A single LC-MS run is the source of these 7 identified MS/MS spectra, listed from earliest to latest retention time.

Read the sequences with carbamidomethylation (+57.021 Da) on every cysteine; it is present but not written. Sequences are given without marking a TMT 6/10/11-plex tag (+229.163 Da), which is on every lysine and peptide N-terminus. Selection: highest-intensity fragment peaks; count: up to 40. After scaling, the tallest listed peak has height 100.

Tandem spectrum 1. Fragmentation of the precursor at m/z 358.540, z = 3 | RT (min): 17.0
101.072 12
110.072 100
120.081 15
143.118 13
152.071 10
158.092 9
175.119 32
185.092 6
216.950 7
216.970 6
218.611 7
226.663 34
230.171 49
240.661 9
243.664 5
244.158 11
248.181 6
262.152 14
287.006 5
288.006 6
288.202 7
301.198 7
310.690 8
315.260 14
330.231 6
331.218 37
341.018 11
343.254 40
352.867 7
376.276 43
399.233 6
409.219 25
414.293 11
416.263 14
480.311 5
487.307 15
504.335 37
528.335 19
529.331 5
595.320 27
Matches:
- LANHFSR - high
Matched intensity: 48% | Cleavages seen: 6 of 6 | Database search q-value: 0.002 | Source protein: Capping protein regulator and myosin 1 linker 1 (Carmil1, A0A8I6A2B1)
Assignments: y1 +R (175.12) | y2 +S (262.15) | y3 +F (409.22) | b1 +L (343.25) | b2 +A (414.29) | b3 +N (528.34) | y1-NH3 (158.09) | a1 (315.26) | precursor-NH3³⁺ (352.87) | Imm-H (110.07) | Imm-F (120.08) | intact tag (230.17)

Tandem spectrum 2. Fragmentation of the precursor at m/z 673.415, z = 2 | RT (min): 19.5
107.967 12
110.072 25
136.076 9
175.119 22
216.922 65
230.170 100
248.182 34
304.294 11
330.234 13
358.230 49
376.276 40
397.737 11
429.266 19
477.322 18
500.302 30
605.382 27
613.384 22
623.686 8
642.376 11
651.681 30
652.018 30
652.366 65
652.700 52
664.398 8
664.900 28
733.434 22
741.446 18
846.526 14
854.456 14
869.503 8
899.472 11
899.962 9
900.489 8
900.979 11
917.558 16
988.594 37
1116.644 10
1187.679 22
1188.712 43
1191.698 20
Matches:
- QAALQQTK - high
Matched intensity: 47% | Cleavages seen: 7 of 7 | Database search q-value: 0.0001 | Source protein: Nuclear factor NF-kappa-B p105 subunit (Nfkb1, Q63369)
Assignments: y1 +K (376.28) | y2 +T (477.32) | y3 +Q (605.38) | y4 +Q (733.43) | y5 +L (846.53) | y6 +A (917.56) | y7 +A (988.59) | b1 +Q (358.23) | b2 +A (429.27) | b3 +A (500.30) | b4 +L (613.38) | b5 +Q (741.45) | b6 +Q (869.50) | a1 (330.23) | precursor-H2O²⁺ (664.40) | precursor-NH3²⁺ (664.90) | intact tag (230.17)

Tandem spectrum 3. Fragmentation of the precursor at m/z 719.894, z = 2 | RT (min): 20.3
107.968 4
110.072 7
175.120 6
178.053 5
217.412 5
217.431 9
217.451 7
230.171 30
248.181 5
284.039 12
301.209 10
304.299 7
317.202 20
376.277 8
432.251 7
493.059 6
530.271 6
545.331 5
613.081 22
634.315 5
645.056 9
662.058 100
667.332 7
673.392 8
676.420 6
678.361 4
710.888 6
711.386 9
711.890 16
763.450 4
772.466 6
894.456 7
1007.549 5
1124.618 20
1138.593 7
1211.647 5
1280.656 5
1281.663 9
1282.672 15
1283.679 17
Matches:
- AMLQVHGGSGPR - high
Matched intensity: 27% | Cleavages seen: 7 of 11 | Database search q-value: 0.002 | Source protein: Heparan sulfate proteoglycan 2 (Hspg2, F1LTJ5)
Assignments: y1 +R (175.12) | y6 (530.27) | y7 +H (667.33) | y9 +QV (894.46) | y10 +L (1007.55) | y11 +M (1138.59) | b1 +A (301.21) | b2 +M (432.25) | b3 +L (545.33) | b4 +Q (673.39) | b5 +V (772.47) | precursor-H2O²⁺ (710.89) | precursor-NH3²⁺ (711.39) | Imm-H (110.07) | intact tag (230.17)

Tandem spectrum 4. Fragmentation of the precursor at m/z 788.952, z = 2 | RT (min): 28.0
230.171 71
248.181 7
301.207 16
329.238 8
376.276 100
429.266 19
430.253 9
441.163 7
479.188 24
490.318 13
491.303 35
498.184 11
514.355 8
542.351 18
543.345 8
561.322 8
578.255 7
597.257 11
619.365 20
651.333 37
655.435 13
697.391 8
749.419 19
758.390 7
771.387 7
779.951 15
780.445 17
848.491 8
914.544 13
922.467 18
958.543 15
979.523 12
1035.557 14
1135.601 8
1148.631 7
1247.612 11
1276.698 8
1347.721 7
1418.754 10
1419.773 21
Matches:
- AQIISTDENK - high
Matched intensity: 55% | Cleavages seen: 7 of 9 | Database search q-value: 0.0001 | Source protein: Tudor domain-containing protein 7 (Tdrd7, Q9R1R4)
Assignments: y1 +K (376.28) | y2 +N (490.32) | y3 +E (619.37) | y6 +STD (922.47) | y7 +I (1035.56) | y8 +I (1148.63) | y9 +Q (1276.70) | b1 +A (301.21) | b2 +Q (429.27) | b3 +I (542.35) | b4 +I (655.44) | b7 +STD (958.54) | a3 (514.36) | precursor-H2O²⁺ (779.95) | precursor-NH3²⁺ (780.45) | intact tag (230.17)

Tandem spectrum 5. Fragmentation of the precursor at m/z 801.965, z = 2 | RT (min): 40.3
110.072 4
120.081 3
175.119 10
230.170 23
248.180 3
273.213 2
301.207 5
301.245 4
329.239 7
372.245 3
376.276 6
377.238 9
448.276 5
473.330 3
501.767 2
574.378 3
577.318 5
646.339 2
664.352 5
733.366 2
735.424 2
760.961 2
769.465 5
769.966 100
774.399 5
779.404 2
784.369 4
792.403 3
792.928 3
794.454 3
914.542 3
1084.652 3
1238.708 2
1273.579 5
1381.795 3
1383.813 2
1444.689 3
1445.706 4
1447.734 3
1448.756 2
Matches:
- AAM[Oxidation]GLGAQGLILSR - fairly high
Matched intensity: 57% | Cleavages seen: 5 of 13 | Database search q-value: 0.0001
Assignments: y1 +R (175.12) | y9 (914.54) | y11 +GL (1084.65) | b1 +A (301.21) | b2 +A (372.25) | y7-NH3 (769.47) | a1 (273.21) | precursor-CH4SO²⁺ (769.97) | intact tag (230.17)

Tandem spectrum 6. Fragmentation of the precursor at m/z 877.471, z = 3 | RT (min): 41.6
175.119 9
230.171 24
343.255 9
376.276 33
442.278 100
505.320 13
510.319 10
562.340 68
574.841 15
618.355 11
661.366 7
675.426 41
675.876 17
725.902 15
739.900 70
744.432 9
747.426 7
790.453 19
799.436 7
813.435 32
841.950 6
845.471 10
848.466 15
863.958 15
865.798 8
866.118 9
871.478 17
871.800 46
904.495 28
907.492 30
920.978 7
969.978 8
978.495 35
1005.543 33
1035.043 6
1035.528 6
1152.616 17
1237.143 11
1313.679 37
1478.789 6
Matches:
- KVFGEESNEFTNDLGEK - high
Matched intensity: 62% | Cleavages seen: 11 of 16 | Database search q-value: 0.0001 | Source protein: inositol-1,4-bisphosphate 1-phosphatase (Inpp1, A0ABK0LV86)
Assignments: y1 +K (376.28) | y2 +E (505.32) | y3 +G (562.34) | y4 +L (675.43) | y5 +D (790.45) | y6 +N (904.50) | y7 +T (1005.54) | y8 +F (1152.62) | b5²⁺ (510.32) | b6²⁺ +E (574.84) | b7²⁺ +S (618.36) | b9 +NE (1478.79) | b9²⁺ (739.90) | b10²⁺ +F (813.44) | b11²⁺ +T (863.96) | b12²⁺ +N (920.98) | b13²⁺ +D (978.50) | b14²⁺ +L (1035.04) | b13-NH3²⁺ (969.98) | precursor-NH3³⁺ (871.80) | intact tag (230.17)
Probable co-eluting peptide: LLQCYPPPDPAVR [z=2] - y1 (175.12) | y4 (442.28) | b4 (744.43) | y8 (848.47) | b5 (907.49) | b9 (1313.68)

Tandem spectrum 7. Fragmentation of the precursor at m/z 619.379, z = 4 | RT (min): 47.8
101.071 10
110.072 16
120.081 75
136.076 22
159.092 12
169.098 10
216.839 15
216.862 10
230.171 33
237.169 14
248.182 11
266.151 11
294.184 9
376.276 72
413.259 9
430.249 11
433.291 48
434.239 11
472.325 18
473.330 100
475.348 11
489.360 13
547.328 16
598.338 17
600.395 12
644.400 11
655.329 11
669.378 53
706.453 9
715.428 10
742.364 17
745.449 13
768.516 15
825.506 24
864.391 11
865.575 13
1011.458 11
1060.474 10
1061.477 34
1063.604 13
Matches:
- AEPAAPPVTPPAPALPPVVPK - fairly high
Matched intensity: 57% | Cleavages seen: 8 of 20 | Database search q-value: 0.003
Assignments: y1 +K (376.28) | y2 +P (473.33) | y2²⁺ (237.17) | y5 +PVV (768.52) | y6 +P (865.58) | y6²⁺ (433.29) | y12²⁺ (706.45) | b2 +AE (430.25) | b4 +PA (598.34) | b5 +A (669.38) | b9 (1063.60) | precursor³⁺ (825.51) | int. PA (169.10) | int. APP (266.15) | int. PPV (294.18) | int. PAAPP (434.24) | int. PPAPAL (547.33) | intact tag (230.17)

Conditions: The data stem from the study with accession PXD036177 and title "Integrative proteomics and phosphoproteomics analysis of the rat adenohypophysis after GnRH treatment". The sample material stems from Rattus norvegicus. Sample details: material: adenohypophysis; multiplexed conditions: negative control and GnRH (gonadorelin) treated. The protein sample was treated with trypsin for digestion. How were the spectra acquired? On Q Exactive HF, using HCD.